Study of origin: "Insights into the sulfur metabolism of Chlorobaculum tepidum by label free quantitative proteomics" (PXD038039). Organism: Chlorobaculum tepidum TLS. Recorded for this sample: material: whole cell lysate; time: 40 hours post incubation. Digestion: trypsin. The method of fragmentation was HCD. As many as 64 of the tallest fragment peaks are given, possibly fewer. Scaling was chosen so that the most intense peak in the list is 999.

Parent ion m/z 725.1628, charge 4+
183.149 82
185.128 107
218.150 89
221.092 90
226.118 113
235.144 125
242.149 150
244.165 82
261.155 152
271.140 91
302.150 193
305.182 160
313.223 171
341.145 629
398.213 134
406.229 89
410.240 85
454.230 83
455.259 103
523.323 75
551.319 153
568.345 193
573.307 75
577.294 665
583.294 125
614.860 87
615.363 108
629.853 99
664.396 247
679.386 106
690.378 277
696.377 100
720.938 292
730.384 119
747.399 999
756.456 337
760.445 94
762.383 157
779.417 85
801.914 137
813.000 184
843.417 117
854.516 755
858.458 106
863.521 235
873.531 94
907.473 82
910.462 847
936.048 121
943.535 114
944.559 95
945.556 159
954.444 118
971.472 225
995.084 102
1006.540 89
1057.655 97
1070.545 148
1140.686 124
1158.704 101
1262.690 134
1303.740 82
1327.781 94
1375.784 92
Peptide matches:
  LAGVNLPLNKHAVIALTYVYGIGNTSAK - 0.99
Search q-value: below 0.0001 | Protein match: Small ribosomal subunit protein uS13 (rpsM, Q8KAJ5) | Protein positions: 3-30 | Taxon: Chlorobaculum tepidum | Precursor neutral mass: 2896.622 Da
Peak identities: y8 = 747.40, y9 = 910.46, b17-H2O^2+ = 854.52, y6 = 577.29, b15^2+ = 756.46, b14^2+ = 720.94, y7 = 690.38, b13^2+ = 664.40, b17^2+ = 863.52, b6 = 568.35, b16^2+ = 813.00, y3 = 305.18, b6-NH3 = 551.32, b3 = 242.15, b18-H2O^2+ = 936.05, b12^2+ isotope = 615.36, b2 = 185.13, b5 = 455.26, b13 = 1327.78, int(GVN) = 271.14, int(YG) = 221.09, y4 = 406.23, y2 = 218.15, b12^2+ = 614.86, b12^3+ = 410.24
Probably mixed in: IPGFPIVLHGASSVPQDLVQM(ox)INAHGGK, 4+, precursor 725.39. Ions: y3 = 261.16, y4 = 398.21, y6 = 583.29, y7 = 696.38, y8 = 843.42, y9 = 971.47, y10 = 1070.55